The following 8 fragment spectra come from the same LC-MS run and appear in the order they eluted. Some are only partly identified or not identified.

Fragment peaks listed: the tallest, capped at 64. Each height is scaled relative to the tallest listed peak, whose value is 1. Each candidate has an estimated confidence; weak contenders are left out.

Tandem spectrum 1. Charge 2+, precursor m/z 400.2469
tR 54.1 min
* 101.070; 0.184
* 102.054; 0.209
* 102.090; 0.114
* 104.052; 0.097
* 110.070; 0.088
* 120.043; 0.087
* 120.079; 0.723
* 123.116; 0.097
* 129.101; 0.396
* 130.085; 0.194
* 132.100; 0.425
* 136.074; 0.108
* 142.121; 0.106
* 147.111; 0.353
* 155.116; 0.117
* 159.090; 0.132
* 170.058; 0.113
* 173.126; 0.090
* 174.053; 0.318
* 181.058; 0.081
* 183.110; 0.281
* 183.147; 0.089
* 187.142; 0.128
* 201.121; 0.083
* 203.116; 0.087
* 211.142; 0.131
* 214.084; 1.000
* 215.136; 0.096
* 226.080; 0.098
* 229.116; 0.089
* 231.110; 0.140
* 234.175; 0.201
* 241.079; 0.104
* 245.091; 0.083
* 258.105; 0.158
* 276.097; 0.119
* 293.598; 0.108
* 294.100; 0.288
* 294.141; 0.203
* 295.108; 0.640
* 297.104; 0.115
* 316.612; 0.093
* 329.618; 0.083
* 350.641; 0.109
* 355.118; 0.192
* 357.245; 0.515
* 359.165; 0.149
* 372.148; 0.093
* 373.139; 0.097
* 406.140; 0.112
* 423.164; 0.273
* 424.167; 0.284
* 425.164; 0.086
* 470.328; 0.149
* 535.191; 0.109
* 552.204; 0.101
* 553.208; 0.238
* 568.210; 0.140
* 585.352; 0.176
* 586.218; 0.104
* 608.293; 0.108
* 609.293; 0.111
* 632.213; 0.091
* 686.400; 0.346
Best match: LTDLPLK
How sure: tentative, 40%
Runners-up: LTDIPLK, tentative, 40%; other, doubtful, 20%
The I/L forms fit the peaks equally well.
Precursor neutral mass: 798.479 Da
Annotated peaks (best match): 147.11 [y1] | 357.25 [y3] | 470.33 [y4] | 585.35 [y5] | 686.40 [y6] | 215.14 [b2] | 129.10 [y1-H2O] | 130.09 [y1-NH3] | 187.14 [a2]

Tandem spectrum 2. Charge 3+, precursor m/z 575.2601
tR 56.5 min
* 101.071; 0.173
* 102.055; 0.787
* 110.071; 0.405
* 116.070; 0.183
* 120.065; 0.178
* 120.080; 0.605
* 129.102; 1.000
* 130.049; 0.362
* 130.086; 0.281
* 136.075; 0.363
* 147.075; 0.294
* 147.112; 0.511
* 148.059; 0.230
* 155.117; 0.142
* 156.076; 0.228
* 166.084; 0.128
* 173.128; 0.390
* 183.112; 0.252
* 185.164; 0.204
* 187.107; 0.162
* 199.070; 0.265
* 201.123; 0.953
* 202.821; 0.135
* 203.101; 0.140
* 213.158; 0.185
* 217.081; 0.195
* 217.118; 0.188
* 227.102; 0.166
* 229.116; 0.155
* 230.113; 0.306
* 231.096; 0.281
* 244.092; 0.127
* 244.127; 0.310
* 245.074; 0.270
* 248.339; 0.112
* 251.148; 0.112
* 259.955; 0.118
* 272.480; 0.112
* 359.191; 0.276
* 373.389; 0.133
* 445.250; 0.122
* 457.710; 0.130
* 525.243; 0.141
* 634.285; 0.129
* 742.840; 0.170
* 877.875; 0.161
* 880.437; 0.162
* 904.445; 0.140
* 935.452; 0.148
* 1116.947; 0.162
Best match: no confident match
Precursor neutral mass: 1722.758 Da

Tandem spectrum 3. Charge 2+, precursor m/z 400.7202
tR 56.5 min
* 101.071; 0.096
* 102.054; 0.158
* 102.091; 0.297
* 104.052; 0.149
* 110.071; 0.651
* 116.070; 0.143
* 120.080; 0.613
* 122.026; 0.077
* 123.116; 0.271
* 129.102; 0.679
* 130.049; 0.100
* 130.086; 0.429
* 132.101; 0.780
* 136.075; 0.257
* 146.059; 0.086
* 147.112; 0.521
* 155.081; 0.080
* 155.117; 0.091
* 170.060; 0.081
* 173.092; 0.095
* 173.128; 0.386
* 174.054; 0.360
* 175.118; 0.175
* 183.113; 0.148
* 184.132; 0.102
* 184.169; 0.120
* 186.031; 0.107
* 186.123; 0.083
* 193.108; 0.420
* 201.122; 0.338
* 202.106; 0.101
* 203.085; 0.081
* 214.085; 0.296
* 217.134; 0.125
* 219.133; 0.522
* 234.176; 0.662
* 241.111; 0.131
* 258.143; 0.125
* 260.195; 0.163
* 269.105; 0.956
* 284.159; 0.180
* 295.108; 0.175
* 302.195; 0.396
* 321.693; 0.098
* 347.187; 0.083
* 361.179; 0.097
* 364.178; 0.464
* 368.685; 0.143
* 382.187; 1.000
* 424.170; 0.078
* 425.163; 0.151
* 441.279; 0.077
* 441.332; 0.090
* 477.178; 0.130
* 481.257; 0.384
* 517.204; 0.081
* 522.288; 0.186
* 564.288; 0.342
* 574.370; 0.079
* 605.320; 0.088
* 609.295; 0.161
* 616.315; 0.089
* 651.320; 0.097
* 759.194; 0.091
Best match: HMIVTSL
How sure: leaning, 70%
Runners-up: other, doubtful, 30%
Precursor neutral mass: 799.426 Da
Annotated peaks: 132.10 [y1] | 219.13 [y2] | 269.11 [b2] | 382.19 [b3] | 481.26 [b4] | 201.12 [y2-H2O] | 364.18 [b3-H2O] | 564.29 [b5-H2O] | 651.32 [b6-H2O] | 241.11 [a2] | 104.05 [imm. M] | 110.07 [imm. H]

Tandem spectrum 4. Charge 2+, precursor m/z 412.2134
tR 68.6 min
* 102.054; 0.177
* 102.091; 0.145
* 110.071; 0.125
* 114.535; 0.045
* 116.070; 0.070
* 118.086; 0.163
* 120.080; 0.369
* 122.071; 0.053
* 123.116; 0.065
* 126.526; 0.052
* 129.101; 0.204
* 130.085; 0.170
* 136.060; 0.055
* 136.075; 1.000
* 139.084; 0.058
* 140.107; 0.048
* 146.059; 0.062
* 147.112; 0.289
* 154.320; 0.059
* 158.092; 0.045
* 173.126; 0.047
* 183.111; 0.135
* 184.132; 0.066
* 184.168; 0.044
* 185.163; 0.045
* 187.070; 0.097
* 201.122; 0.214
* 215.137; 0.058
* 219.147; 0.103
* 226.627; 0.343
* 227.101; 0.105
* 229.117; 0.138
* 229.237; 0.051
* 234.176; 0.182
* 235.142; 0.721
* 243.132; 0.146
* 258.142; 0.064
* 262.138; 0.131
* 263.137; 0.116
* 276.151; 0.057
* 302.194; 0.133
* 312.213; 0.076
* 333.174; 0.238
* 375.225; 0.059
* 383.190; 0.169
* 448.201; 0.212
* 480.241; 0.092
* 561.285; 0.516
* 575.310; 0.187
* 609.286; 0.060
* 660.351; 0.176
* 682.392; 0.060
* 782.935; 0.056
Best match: YVIDADK
How sure: fairly confident, 95%
Runners-up: -
Chemical formula: C37H58N8O13
Bonds covered: 6 of 6
Precursor neutral mass: 822.412 Da
Annotated peaks: 147.11 [y1] | 262.14 [y2] | 333.17 [y3] | 448.20 [y4] | 561.29 [y5] | 660.35 [y6] | 263.14 [b2] | 129.10 [y1-H2O] | 130.09 [y1-NH3] | 235.14 [a2] | 187.07 [int. DA] | 201.12 [int. ID-CO] | 229.12 [int. ID] | 136.08 [imm. Y]

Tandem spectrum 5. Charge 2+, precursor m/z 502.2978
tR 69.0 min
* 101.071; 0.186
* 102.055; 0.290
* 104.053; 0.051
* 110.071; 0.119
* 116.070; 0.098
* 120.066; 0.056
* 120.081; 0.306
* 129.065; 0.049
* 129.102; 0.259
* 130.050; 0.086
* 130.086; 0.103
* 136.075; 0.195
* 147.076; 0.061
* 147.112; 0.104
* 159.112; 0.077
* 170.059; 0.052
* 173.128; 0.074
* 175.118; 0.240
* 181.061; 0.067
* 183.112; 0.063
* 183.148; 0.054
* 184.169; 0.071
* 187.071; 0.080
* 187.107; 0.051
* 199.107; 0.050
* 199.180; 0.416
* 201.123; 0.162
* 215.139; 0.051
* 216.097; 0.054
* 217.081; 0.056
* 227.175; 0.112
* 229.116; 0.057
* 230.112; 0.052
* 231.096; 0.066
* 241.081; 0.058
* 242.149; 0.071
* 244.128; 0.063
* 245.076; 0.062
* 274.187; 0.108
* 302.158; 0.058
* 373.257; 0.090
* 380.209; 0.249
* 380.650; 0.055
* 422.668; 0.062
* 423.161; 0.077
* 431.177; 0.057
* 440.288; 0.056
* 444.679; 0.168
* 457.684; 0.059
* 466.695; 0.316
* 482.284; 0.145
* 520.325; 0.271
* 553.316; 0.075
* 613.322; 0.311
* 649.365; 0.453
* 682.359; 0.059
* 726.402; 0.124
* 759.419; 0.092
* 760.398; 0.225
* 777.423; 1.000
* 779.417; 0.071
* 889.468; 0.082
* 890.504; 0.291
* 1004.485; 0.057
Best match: ILQEFVVR
How sure: fairly confident, 90%
Runners-up: -
Chemical formula: C47H78N12O12
Bonds covered: 7 of 7
Precursor neutral mass: 1002.581 Da
Annotated peaks: 175.12 [y1] | 274.19 [y2] | 373.26 [y3] | 520.33 [y4] | 649.37 [y5] | 777.42 [y6] | 890.50 [y7] | 227.18 [b2] | 759.42 [y6-H2O] | 760.40 [y6-NH3] | 380.21 [y6-H2O++] | 199.18 [a2] | 242.15 [int. LQ] | 101.07 [imm. Q] | 102.06 [imm. E] | 120.08 [imm. F]
Probable co-eluting peptide: VSQDADYIMGHLR/3 at m/z 502.24, with 187.11 [b2] | 482.28 [y4] | 613.32 [y5] | 726.40 [y6] | 889.47 [y7]

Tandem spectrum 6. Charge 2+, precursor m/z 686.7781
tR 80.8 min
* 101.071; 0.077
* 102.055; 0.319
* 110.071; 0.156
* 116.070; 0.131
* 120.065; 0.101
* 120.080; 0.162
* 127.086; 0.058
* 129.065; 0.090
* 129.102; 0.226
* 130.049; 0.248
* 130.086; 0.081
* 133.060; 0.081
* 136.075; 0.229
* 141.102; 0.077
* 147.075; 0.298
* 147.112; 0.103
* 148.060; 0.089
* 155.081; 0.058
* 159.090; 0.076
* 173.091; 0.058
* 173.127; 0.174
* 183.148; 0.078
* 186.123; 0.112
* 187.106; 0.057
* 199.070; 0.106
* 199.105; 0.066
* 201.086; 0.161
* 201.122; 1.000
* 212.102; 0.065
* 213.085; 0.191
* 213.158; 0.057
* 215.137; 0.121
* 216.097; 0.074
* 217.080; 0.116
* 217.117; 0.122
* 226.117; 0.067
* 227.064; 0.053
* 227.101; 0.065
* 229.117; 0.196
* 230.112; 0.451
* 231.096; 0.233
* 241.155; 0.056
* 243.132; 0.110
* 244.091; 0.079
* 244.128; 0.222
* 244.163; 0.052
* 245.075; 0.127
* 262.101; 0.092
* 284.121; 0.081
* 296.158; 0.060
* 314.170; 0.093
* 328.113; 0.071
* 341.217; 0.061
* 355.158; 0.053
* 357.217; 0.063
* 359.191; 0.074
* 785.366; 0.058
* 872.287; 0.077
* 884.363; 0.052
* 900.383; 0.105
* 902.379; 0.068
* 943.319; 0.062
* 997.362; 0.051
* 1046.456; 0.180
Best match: unknown
Precursor neutral mass: 1371.542 Da

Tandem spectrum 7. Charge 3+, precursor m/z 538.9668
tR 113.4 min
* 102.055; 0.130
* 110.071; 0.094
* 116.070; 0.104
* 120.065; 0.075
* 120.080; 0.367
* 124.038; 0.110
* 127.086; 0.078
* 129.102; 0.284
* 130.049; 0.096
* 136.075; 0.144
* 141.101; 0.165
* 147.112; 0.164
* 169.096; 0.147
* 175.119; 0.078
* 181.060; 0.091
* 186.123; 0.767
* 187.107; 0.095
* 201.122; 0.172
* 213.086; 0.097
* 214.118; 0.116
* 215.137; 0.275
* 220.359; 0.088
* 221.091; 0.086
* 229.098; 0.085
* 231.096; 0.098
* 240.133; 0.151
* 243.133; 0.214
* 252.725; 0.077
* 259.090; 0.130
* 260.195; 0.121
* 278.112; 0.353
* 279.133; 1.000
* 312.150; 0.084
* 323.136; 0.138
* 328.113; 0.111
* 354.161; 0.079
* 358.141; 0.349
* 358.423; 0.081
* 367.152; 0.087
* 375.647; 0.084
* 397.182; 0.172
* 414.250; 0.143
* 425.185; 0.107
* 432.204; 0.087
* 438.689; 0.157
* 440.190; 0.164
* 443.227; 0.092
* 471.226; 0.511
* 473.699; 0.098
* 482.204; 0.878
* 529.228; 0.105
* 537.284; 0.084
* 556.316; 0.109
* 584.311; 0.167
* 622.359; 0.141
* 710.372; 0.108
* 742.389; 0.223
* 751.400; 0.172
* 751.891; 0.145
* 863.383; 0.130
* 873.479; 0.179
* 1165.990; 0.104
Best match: IEELEKELEELLK
How sure: fairly confident, 85%
Runners-up: other, doubtful, 15%
Chemical formula: C72H123N15O26
Bonds covered: 6 of 12
Precursor neutral mass: 1613.879 Da
Annotated peaks: 147.11 [y1] | 260.20 [y2] | 873.48 [y7] | 622.36 [y10++] | 751.40 [y12++] | 243.13 [b2] | 742.39 [b6] | 129.10 [y1-H2O] | 354.16 [b3-H2O] | 215.14 [a2] | 102.06 [imm. E]

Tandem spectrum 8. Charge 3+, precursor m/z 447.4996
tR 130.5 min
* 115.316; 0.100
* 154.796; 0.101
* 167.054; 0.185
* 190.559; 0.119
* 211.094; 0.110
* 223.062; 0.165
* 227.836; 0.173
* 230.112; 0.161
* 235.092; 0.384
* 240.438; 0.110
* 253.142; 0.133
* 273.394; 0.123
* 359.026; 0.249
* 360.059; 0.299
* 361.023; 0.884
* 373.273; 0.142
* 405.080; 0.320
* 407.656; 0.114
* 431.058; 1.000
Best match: unidentified
Precursor neutral mass: 1339.477 Da

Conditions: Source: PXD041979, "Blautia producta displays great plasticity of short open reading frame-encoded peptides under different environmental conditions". The sample was taken from Blautia producta ATCC 27340 = DSM 2950. Experimental condition: strain: DSM 2950; genome: CP039126; material: cells; time: exponential phase; medium: YCFA; extract: low-molecular-weight fraction, basic depletion (ACN/TEAB). Cleaved with trypsin. Peptides were fragmented with HCD.